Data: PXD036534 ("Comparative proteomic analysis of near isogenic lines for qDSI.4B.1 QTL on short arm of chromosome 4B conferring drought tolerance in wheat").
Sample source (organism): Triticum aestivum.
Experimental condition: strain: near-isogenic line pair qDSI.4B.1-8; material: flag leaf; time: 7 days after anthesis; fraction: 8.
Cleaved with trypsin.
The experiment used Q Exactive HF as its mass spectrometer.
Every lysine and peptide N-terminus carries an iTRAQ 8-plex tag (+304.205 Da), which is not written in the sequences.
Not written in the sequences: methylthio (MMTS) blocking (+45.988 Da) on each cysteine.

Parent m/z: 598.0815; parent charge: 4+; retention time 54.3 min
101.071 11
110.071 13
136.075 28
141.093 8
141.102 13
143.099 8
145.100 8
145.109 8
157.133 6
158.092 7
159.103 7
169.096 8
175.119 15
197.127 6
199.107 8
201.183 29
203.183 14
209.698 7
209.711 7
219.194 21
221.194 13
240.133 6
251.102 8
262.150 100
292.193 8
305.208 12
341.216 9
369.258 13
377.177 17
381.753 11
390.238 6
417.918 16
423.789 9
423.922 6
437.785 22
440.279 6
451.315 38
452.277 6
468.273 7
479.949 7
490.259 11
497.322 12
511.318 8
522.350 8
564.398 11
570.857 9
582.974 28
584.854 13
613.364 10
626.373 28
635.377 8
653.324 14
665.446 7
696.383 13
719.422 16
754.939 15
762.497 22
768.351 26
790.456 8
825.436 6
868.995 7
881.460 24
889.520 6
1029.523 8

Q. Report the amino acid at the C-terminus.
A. Residue: arginine (R).

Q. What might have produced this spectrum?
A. KHFFTPAAIDYLN(+0.98)SR
Estimated probability: 99%

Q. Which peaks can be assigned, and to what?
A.
mz,ion
110.071,imm H
136.075,imm Y
141.102,int. PA-CO
158.092,y1-NH3
169.096,int. PA
175.119,y1
199.107,int. TP
240.133,int. PAA
262.150,y2
292.193,b2+++
305.208,whole tag
341.216,b3+++
369.258,b1++
377.177,y3
390.238,b4+++
423.922,b5+++
437.785,b2++
479.949,b7+++
490.259,y4
511.318,b3++
584.854,b4++
626.373,b5-H2O++
635.377,b5++
653.324,y5
719.422,b7++
754.939,b8++
768.351,y6
868.995,b10++